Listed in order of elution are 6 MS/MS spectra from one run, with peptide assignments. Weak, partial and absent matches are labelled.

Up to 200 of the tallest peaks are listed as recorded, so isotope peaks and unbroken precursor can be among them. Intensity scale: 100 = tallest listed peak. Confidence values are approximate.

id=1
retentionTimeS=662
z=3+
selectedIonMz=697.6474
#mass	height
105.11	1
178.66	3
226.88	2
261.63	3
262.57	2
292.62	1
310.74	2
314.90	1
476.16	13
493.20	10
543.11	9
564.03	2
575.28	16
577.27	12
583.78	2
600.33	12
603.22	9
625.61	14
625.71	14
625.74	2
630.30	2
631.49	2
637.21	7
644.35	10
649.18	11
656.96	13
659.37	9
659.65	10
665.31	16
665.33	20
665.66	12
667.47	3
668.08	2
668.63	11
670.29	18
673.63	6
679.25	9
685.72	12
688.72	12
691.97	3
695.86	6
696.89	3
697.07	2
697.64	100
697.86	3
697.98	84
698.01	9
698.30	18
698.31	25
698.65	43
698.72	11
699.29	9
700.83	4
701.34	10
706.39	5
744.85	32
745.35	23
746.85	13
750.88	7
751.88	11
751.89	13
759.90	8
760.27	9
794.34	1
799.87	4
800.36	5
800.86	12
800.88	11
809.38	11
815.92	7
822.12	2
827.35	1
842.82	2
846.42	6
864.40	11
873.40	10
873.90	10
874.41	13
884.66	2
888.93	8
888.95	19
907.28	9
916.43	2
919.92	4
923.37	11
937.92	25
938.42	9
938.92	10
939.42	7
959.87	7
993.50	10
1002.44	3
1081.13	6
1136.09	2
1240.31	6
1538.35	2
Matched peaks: b5 (603.22); y17^3 (668.63); prec-NH3^3 (691.97); y13-H3PO4^2 (695.86); prec^3 (697.64); prec^3 isotope (697.98); prec^3 2nd isotope (698.31); prec^3 3rd isotope (698.65); y12^2 (701.34); y13^2 (744.85); y13^2 isotope (745.35); y14-H3PO4^2 (759.90); b7-NH3 (760.27); y14-H2O^2 (799.87); y14-NH3^2 (800.36); y15-H2O^2 (864.40); y15^2 (873.40); y15^2 isotope (873.90); y16-H3PO4^2 (888.93); b16^2 (923.37); y16^2 (937.92); y16^2 isotope (938.42); y16^2 2nd isotope (938.92); y16^2 3rd isotope (939.42); y17^2 (1002.44)
Peptide candidates: {"SEEEQSSSSVKKDET(ph)NVK": "30%", "SEEEQSS(ph)SSVKKDETNVK": "20%", "SEEEQSSSS(ph)VKKDETNVK": "20%", "SEEEQSSS(ph)SVKKDETNVK": "15%"}
Source protein: Heterogeneous nuclear ribonucleoproteins C1/C2 (HNRNPC, P07910)

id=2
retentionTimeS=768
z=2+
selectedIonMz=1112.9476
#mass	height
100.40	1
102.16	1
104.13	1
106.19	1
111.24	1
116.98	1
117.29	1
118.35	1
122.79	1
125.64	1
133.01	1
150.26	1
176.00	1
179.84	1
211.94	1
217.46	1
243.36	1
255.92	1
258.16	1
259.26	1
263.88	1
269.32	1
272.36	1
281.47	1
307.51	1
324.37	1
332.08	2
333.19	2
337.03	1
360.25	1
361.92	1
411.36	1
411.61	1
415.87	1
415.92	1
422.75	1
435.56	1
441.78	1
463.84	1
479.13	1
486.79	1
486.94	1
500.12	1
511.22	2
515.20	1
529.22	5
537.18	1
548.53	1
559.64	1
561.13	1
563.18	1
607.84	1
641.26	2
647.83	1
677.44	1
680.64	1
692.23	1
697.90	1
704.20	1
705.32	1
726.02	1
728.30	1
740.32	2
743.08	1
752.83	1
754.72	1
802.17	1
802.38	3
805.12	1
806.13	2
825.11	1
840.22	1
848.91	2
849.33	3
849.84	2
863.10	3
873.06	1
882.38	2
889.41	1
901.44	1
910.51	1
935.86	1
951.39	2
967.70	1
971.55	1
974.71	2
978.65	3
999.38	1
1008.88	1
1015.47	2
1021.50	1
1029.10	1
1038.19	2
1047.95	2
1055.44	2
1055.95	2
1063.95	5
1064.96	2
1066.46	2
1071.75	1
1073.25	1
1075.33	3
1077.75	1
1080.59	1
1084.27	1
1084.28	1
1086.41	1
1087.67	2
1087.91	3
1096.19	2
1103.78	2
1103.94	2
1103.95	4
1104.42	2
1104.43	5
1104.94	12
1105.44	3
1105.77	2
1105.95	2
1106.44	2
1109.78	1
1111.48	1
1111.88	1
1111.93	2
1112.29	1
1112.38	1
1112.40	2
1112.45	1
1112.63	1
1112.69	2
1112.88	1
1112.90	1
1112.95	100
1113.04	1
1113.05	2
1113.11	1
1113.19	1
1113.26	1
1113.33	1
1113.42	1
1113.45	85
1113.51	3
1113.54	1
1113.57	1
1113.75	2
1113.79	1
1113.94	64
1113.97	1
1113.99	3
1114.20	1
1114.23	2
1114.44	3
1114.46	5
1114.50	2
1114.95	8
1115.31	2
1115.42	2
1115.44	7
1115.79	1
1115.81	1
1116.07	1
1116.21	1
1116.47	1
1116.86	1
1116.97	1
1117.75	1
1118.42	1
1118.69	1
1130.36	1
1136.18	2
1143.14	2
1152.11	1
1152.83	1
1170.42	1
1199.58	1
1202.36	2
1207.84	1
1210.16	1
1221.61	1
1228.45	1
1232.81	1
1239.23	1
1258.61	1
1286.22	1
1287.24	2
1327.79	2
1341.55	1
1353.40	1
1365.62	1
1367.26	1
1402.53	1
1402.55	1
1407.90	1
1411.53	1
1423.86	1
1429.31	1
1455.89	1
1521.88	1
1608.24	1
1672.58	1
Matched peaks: y3 (333.19); b5-H2O (511.22); b5 (529.22); y7 (705.32); b8 (740.32); y8 (802.38); y9 (889.41); y22^2 (935.86); y23-H3PO4^2 (951.39); b13 (1055.44); prec-H3PO4^2 (1063.95); prec-H2O^2 (1103.94); prec-NH3^2 (1104.42); prec^2 (1112.95); y12 (1170.42); y16-NH3 (1411.53)
Peptide candidates: {"QPESSPGGGSGGGGGS(ph)SPGEADTGR": "50%", "PQESSPGGGSGGGGGS(ph)SPGEADTGR": "15%", "QPESSPGGGSGGGGGSS(ph)PGEADTGR": "10%", "QPESSPGGGS(ph)GGGGGSSPGEADTGR": "5%"}

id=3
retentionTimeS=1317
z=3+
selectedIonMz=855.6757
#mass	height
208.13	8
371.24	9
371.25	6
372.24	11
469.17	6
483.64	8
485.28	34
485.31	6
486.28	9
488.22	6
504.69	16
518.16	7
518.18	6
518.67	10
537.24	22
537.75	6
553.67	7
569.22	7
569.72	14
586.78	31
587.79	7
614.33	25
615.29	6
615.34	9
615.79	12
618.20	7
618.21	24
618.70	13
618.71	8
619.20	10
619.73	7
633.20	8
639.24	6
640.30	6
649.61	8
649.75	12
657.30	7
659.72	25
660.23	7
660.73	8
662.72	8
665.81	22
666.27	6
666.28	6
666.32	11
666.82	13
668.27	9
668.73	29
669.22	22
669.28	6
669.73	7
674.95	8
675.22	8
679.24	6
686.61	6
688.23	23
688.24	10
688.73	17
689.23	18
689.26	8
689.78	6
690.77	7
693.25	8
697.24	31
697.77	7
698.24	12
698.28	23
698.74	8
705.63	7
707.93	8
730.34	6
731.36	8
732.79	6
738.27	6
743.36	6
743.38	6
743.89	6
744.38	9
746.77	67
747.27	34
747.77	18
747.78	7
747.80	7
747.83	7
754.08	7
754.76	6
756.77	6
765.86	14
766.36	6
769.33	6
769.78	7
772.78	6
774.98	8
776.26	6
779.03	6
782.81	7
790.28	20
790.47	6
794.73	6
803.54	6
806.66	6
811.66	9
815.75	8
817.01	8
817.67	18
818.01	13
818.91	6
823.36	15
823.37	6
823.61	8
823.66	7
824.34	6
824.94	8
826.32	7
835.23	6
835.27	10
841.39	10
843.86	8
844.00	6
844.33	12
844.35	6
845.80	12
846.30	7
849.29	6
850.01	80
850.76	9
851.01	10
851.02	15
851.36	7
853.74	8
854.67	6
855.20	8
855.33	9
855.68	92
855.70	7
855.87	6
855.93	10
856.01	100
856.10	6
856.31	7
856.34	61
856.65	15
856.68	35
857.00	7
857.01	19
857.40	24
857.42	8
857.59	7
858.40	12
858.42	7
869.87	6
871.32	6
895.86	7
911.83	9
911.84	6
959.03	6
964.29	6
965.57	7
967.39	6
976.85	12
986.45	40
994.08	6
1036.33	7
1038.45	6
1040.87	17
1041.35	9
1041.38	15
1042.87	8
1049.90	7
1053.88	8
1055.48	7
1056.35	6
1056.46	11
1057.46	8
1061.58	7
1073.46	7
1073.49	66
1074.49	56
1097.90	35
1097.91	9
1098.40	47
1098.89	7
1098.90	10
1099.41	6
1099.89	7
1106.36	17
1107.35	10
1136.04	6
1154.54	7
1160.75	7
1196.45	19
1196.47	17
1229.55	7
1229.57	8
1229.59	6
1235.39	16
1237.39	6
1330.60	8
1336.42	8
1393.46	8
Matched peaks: y3 (371.24); b8-H3PO4^2 (469.17); y4 (485.28); y4 isotope (486.28); b9-H3PO4^2 (504.69); b8^2 (518.16); y9^2 (537.24); y9^2 isotope (537.75); b9^2 (553.67); b10-H3PO4^2 (569.22); y10^2 (586.78); y5 (614.33); y11^2 (615.29); b10^2 (618.20); b11-H3PO4^2 (619.73); y12-NH3^2 (657.30); b11-H2O^2 (659.72); b11-H2O^2 isotope (660.23); b11-H2O^2 2nd isotope (660.73); y12^2 (665.81); y12^2 isotope (666.32); y12^2 2nd isotope (666.82); b11^2 (668.73); b11^2 isotope (669.22); b11^2 2nd isotope (669.73); b12-H2O^2 (688.23); b12-H2O^2 isotope (688.73); b12-H2O^2 2nd isotope (689.23); b12^2 (697.24); b13-H3PO4^2 (697.77); y13^2 (730.34); y6 (743.36); b13^2 (746.77); b13^2 isotope (747.27); b13^2 2nd isotope (747.77); y14^2 (765.86); y14^2 isotope (766.36); b14^2 (790.28); b6 (835.23); b15-H2O^2 (845.80); b15-H2O^2 isotope (846.30); prec-NH3^3 (850.01); prec^3 (855.68); y7 (857.40); y7 isotope (858.40); b16^2 (911.83); b7 (964.29); y8 (986.45); b18^2 (1040.87); b18^2 isotope (1041.38); y9-H2O (1055.48); y9-NH3 (1056.46); y9-NH3 isotope (1057.46); y9 (1073.49); y9 isotope (1074.49); b19^2 (1097.90); b19^2 isotope (1098.40); b19^2 2nd isotope (1098.89); b19^2 2nd isotope (1098.90); b19^2 3rd isotope (1099.41); b9 (1106.36); y10-H2O (1154.54); y11 (1229.57); b10 (1235.39); y12 (1330.60); b11 (1336.42); b12 (1393.46)
Peptide candidates: {"S(ph)REQSS(ph)EAAETGVSENEENPVR": "40%", "S(ph)REQS(ph)SEAAETGVSENEENPVR": "40%", "SREQS(ph)S(ph)EAAETGVSENEENPVR": "15%"}
Source protein: Sister chromatid cohesion protein PDS5 homolog A (PDS5A, Q29RF7)

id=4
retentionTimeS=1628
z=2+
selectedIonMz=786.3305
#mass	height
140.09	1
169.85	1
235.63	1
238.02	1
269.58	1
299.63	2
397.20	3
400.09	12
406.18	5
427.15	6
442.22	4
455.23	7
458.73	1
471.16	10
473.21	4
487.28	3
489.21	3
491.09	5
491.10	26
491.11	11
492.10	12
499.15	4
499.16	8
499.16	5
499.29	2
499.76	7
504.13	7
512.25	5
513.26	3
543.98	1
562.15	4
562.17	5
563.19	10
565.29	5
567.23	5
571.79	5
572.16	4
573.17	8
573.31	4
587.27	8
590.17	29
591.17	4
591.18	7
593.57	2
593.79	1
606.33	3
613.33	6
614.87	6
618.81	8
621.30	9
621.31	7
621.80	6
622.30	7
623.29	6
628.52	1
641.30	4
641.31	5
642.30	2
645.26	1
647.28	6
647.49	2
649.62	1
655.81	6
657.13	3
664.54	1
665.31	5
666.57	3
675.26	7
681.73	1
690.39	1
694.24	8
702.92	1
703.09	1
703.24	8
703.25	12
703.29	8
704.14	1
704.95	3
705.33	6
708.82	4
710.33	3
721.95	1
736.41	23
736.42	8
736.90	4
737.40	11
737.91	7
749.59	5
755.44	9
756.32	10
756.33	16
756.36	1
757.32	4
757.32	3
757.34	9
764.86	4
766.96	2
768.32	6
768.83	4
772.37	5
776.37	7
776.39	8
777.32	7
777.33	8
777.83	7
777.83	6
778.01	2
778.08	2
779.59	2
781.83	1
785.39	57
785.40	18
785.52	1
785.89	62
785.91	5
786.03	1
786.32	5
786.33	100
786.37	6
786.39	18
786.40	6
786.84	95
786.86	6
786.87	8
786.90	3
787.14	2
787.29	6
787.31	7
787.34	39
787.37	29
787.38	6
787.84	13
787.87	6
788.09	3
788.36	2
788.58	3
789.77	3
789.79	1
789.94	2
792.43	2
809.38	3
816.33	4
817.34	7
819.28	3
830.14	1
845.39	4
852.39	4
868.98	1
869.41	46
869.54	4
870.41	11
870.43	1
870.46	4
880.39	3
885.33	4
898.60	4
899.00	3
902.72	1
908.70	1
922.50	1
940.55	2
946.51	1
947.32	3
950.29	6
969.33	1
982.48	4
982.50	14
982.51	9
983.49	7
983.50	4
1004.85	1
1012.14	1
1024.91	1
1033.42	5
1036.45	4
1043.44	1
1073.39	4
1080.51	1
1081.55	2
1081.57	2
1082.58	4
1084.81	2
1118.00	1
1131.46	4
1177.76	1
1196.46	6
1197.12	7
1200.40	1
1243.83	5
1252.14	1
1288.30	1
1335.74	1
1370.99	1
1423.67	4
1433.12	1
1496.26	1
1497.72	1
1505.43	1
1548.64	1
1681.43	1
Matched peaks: b3 (491.10); b3 isotope (492.10); y4 (512.25); a4 (562.17); b4-H2O (572.16); b4 (590.17); b4 isotope (591.18); y10^2 (621.30); y10^2 isotope (621.80); y10^2 2nd isotope (622.30); y5-H2O (623.29); y5 (641.30); y5 isotope (642.30); y11-H2O^2 (655.81); a5 (675.26); b5 (703.25); y6 (756.33); prec-H2O^2 (777.33); prec-H2O^2 isotope (777.83); prec-H2O^2 isotope (777.83); prec^2 (786.33); b6 (816.33); y7-NH3 (852.39); y7 (869.41); y7 isotope (870.41); y8 (982.50); y8 isotope (983.49); y8 isotope (983.50); y9 (1081.57); b9 (1131.46)
Peptide candidates: {"Y(ph)SC(cam)VILDEAHER": "98%"}
Calculated mass: 1570.6487 Da | Bonds covered: 8 of 11 | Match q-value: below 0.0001 | Source protein: ATP-dependent RNA helicase DHX33 (DHX33, Q9H6R0) | Residues whose order the peaks leave open: Y1-S2, H10-R12

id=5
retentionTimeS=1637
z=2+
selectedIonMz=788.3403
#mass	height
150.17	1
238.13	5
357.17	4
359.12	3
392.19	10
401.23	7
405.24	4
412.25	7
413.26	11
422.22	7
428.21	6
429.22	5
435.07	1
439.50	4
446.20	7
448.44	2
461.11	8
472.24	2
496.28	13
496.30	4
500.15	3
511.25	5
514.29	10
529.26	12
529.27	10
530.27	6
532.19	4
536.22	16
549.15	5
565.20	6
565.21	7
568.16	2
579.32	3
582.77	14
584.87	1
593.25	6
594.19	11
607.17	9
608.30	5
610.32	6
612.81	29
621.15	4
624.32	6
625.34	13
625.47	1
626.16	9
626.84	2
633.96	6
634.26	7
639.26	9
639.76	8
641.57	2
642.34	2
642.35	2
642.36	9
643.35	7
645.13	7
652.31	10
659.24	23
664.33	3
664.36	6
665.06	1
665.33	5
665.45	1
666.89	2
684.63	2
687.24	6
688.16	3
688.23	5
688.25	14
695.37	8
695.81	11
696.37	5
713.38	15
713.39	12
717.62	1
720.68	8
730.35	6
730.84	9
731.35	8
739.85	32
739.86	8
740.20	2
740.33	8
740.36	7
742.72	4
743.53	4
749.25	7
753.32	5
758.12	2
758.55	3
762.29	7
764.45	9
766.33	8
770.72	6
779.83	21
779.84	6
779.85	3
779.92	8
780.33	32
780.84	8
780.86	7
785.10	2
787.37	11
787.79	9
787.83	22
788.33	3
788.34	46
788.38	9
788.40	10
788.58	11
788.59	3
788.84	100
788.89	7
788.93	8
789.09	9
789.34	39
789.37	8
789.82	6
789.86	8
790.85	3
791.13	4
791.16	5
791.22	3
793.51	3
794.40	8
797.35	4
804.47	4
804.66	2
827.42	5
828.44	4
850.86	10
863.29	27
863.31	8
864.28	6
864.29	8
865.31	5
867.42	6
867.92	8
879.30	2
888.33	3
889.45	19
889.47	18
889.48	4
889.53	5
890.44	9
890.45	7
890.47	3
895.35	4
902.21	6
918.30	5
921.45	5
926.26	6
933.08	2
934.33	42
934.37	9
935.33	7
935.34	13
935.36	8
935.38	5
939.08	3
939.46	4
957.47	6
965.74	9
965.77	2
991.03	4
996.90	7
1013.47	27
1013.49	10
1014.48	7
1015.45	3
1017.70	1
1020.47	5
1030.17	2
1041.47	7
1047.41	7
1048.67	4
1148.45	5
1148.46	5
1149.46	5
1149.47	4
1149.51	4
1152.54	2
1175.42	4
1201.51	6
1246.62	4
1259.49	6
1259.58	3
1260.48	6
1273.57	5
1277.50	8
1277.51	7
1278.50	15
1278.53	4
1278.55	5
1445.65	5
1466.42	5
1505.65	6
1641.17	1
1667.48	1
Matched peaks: b5 (428.21); b6-H2O (511.25); b6 (529.26); b6 isotope (530.27); b7-H2O (624.32); y10^2 (639.26); y10^2 isotope (639.76); b7 (642.35); b8-H2O (695.37); y11^2 (695.81); b8-H2O isotope (696.37); b8 (713.38); y5 (749.25); prec-NH3^2 (779.83); prec^2 (788.34); b9 (827.42); y6 (863.29); y7 (934.33); y7 isotope (935.34); b10-NH3 (939.46); y8 (1047.41); y9 (1148.46); y9 isotope (1149.46); y9 isotope (1149.47); y10-H2O (1259.49); y10-H2O isotope (1260.48); y10 (1277.50)
Peptide candidates: {"AGGIETIANEY(ph)SDR": "98%"}
Calculated mass: 1574.6614 Da | Bonds covered: 7 of 13 | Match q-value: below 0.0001 | Source protein: Heat shock 70 kDa protein 4 (HSPA4, P34932) | Residues whose order the peaks leave open: A1-G3, E10-R14

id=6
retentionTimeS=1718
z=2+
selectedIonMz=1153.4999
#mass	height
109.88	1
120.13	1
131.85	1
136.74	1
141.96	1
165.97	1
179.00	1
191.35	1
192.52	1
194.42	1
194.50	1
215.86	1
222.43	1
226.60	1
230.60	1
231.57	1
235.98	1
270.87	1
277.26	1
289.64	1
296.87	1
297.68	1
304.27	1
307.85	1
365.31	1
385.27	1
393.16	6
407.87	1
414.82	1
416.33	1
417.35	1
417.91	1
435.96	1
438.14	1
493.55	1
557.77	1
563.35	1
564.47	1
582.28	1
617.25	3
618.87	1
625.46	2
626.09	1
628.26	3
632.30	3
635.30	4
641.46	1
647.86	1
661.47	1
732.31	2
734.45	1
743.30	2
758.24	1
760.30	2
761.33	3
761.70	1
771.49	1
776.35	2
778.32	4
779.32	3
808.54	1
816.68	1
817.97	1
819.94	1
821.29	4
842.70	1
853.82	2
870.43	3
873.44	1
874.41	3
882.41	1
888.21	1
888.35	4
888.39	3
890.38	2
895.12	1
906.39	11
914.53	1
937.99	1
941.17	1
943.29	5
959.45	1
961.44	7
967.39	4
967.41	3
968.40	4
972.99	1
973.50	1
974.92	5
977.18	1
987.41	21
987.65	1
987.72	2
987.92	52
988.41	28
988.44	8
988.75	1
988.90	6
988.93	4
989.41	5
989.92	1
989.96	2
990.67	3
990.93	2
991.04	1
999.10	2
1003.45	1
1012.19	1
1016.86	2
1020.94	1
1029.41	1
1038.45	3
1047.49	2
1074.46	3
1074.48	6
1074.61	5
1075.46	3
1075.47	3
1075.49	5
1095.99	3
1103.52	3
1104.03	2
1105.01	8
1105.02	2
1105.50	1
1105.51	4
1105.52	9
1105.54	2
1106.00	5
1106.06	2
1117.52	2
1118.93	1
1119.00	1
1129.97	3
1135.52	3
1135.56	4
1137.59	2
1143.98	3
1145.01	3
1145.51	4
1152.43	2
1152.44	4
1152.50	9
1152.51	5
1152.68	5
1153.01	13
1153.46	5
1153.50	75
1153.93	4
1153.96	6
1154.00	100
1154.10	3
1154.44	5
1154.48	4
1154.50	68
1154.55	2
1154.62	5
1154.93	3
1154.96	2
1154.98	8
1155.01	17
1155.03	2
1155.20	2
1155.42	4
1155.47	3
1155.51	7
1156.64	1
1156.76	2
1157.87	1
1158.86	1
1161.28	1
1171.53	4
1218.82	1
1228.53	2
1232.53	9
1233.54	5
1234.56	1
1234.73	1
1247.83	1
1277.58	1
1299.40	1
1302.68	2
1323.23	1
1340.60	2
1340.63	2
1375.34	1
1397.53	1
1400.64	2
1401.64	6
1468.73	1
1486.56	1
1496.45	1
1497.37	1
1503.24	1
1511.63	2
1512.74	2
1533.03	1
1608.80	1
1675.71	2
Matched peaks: y5 (632.30); b9-H2O (760.30); b9 (778.32); b10-H2O (888.39); b10 (906.39); y8 (967.39); b11 (1003.45); y9 (1038.45); b12 (1074.48); b12 isotope (1075.47); prec-NH3^2 (1145.01); prec-NH3^2 isotope (1145.51); b13 (1171.53); y11 (1232.53); y11 isotope (1233.54); y13-H3PO4 (1302.68); y13 (1400.64); y14-NH3 (1511.63)
Peptide candidates: {"EAASSSSGTQPAPPAPAS(ph)PWDSK": "50%", "EAASSSSGTQPAPPAPASPWDS(ph)K": "35%"}
Source protein: Splicing factor, arginine/serine-rich 19 (SCAF1, Q9H7N4)

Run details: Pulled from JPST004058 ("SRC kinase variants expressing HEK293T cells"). The sample under study is from Homo sapiens. Lysate digested with EasyPep Mini kit; phosphopeptides enriched with High-Select TiO2 kit; LC-MS/MS. Conditions of this sample: strain: HEK293T; material: cell lysate; extract: TiO2 phosphopeptide enrichment. Protein cleavage by trypsin.